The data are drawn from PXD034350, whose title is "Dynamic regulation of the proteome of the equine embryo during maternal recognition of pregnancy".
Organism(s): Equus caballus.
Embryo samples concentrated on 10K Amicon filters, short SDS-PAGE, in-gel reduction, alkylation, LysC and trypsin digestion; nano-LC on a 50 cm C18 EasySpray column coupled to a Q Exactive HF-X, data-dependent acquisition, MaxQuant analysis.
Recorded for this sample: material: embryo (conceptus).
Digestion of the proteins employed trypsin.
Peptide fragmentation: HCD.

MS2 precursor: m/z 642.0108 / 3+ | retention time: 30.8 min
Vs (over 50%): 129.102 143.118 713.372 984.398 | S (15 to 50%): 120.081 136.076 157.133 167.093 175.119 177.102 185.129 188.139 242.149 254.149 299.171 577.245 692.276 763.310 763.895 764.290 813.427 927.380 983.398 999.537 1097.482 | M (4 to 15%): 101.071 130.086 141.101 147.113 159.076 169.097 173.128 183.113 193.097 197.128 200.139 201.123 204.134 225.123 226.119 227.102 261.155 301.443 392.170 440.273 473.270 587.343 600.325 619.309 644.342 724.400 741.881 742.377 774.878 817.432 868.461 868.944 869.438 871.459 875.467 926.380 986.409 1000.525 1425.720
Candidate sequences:
1. (cam)-IQVTPESLQFHFHRK 70%
Peak identities: {"147.113": "y1", "440.273": "y3", "587.343": "y4", "724.400": "y5", "600.325": "y9++", "713.372": "y11++", "763.895": "y12++", "813.427": "y13++", "299.171": "b2", "129.102": "y1-H2O", "130.086": "y1-NH3", "868.461": "y14-H2O++", "868.944": "y14-NH3++", "143.118": "a1", "101.071": "immonium Q", "120.081": "immonium F"}